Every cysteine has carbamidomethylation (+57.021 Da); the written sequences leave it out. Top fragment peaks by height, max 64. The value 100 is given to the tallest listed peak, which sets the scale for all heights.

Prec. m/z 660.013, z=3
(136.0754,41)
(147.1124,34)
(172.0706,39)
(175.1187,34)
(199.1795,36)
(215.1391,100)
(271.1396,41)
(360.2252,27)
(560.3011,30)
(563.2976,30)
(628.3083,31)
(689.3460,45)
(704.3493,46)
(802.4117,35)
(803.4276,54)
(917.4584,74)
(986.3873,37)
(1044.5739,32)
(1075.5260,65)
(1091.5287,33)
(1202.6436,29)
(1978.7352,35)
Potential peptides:
1. NGVDYVKGTGALVDQNTVK: 0.90
Chemical formula: C85H140N24O30; Calculated monoisotopic mass: 1977.0167 Da; Backbone bonds with an ion: 7 of 18; From protein: Dihydrolipoyl dehydrogenase (ASPBRDRAFT_195411, A0A1L9UMB4); Location: 152-170; Species: Aspergillus brasiliensis; Stretches of unproven order: N1-G2, D4-K7, G8-T9, G10-L12, D14-V18
Assignments: 147.1124 [y1]; 704.3493 [y6]; 803.4276 [y7]; 1044.5739 [y10]; 1202.6436 [y12]; 172.0706 [b2]; 271.1396 [b3]; 136.0754 [Y immonium]
Probably co-isolated: ELSADLEAEGGVK (2+, m/z 659.33): 360.2252 [y4]; 560.3011 [y6]; 689.3460 [y7]; 917.4584 [y9]; 1075.5260 [y11]

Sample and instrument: Source species: Aspergillus brasiliensis CBS 101740. Conditions of this sample: strain: CBS 101740; material: conidia; treatment: pulsed light; dose: 1.24 J/cm2. Digestion: trypsin. Measured on Q Exactive HF.